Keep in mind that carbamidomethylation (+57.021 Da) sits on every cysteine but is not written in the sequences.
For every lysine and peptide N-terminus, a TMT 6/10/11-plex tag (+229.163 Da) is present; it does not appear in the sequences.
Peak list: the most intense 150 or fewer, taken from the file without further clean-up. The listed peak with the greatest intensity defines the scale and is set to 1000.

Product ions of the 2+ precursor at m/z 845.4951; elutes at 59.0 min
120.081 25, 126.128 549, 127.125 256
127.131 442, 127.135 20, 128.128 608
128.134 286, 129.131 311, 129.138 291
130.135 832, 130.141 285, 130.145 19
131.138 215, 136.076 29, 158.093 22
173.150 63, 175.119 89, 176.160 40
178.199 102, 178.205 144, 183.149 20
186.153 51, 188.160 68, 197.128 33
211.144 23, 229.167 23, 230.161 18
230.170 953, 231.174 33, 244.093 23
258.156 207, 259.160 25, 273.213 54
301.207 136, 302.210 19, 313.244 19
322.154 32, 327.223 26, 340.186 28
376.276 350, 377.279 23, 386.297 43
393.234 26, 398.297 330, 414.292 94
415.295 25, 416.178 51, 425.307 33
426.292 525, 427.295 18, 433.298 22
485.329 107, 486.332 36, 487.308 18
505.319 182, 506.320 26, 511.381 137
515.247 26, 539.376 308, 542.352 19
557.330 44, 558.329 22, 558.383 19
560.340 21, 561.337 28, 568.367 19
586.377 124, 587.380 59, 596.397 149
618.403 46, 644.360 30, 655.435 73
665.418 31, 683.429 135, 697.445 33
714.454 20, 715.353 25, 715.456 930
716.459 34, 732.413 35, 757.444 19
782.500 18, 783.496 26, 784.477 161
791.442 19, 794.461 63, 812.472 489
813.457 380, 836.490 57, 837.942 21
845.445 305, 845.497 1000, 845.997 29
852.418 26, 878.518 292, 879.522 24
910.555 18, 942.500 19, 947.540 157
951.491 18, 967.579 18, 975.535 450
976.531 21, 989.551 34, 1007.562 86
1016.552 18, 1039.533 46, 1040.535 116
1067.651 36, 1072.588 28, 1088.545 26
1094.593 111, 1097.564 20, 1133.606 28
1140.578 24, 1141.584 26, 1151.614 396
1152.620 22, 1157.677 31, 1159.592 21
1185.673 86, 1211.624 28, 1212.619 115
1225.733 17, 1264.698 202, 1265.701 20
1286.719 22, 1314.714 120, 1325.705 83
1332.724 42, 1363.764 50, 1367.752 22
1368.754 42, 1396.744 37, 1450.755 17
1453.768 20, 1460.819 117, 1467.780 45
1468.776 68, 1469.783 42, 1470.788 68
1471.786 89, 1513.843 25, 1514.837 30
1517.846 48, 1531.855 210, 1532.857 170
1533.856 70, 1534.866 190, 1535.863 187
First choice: PVIGSEYPLEK, 0.99
Mods: only the fixed ones
Chemical formula: C73[13C]8H130N14[15N]2O22
Bond coverage: 10 of 10
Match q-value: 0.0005
Source protein: Quinone oxidoreductase (Cryz, P47199)
Precursor neutral mass: 1688.976 Da
Order taken from the database: none
Matched peaks:
126.128 reporter ion
127.125 reporter ion
127.131 reporter ion
127.135 reporter ion
128.128 reporter ion
128.134 reporter ion
129.131 reporter ion
129.138 reporter ion
130.135 reporter ion
130.141 reporter ion
130.145 reporter ion
131.138 reporter ion
136.076 immonium Y
183.149 int PL-CO
211.144 int PL
230.170 tag ion
231.174 tag ion isotope
327.223 b1
340.186 int PLE
376.276 y1
377.279 y1 isotope
398.297 a2
426.292 b2
427.295 b2 isotope
487.308 y2-H2O
505.319 y2
506.320 y2 isotope
511.381 a3
539.376 b3
596.397 b4
618.403 y3
655.435 a5
665.418 b5-H2O
683.429 b5
697.445 y4-H2O
715.456 y4
716.459 y4 isotope
784.477 a6
794.461 b6-H2O
812.472 b6
836.490 prec-H2O 2+
845.497 prec 2+
845.997 prec 2+ isotope
878.518 y5
879.522 y5 isotope
947.540 a7
975.535 b7
976.531 b7 isotope
989.551 y6-H2O
1007.562 y6
1072.588 b8
1094.593 y7
1133.606 y8-H2O
1151.614 y8
1152.620 y8 isotope
1157.677 a9
1185.673 b9
1264.698 y9
1265.701 y9 isotope
1286.719 a10
1314.714 b10
1363.764 y10

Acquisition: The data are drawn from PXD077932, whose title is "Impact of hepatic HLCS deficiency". This one is from Mus musculus. Sample conditions: run type: fraction series; material: liver; genotype: Hlcs floxed; time: 24 h fasted; tmt mix: eGFP-injected control and iCre-injected Hlcs liver knockout; fraction: 5. Proteolytic enzyme: trypsin. Acquisition: HCD on Orbitrap Fusion Lumos.